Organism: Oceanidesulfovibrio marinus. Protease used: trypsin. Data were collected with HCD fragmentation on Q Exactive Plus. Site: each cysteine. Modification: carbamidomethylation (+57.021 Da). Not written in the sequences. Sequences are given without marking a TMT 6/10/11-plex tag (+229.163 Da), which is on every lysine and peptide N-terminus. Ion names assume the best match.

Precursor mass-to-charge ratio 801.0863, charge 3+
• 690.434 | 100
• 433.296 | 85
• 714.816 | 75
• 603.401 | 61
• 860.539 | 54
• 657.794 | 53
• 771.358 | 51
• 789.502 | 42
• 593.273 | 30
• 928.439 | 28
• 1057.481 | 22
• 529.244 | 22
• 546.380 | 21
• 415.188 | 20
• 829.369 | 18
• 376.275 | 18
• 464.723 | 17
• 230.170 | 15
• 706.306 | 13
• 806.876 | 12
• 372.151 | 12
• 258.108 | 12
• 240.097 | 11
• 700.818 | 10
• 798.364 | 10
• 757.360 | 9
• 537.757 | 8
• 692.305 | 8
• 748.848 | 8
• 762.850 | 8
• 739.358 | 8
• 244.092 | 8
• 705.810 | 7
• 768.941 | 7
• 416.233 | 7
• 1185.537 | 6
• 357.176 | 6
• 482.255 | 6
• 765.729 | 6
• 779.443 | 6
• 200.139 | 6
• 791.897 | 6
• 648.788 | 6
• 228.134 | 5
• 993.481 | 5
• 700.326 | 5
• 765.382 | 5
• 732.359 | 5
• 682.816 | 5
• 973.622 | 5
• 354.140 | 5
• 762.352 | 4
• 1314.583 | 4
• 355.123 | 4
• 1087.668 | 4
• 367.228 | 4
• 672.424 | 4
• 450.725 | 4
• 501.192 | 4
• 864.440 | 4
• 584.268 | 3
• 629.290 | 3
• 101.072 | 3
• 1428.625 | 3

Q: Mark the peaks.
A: 690.434 = y5; 433.296 = y2; 714.816 = b10++; 603.401 = y4; 860.539 = y7; 657.794 = b9++; 771.358 = b11++; 789.502 = y6; 593.273 = b8++; 928.439 = b6; 1057.481 = b7; 529.244 = b7++; 546.380 = y3; 415.188 = b5++; 829.369 = b5; 376.275 = y1; 464.723 = b6++; 230.170 = intact tag; 706.306 = b10-NH3++; 806.876 = b12++; 372.151 = int. QEN; 258.108 = int. EQ; 240.097 = int. EQ-H2O; 798.364 = b12-NH3++; 762.850 = b11-NH3++; 244.092 = int. EN; 705.810 = b10-H2O++; 1185.537 = b8; 357.176 = int. VEQ; 482.255 = b2; 200.139 = int. NI-CO; 648.788 = b9-H2O++; 228.134 = int. NI; 993.481 = b7-CH4SO; 700.326 = b4; 973.622 = y8; 354.140 = int. QEN-H2O; 762.352 = b11-H2O++; 1314.583 = b9; 1087.668 = y9; 367.228 = b1; 672.424 = y5-H2O; 501.192 = int. EQEN; 864.440 = b6-CH4SO; 584.268 = b8-H2O++; 629.290 = b3; 101.072 = Q immonium; 1428.625 = b10

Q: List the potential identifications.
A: HDM(ox)AEVEQENIAVSGLGK - 99%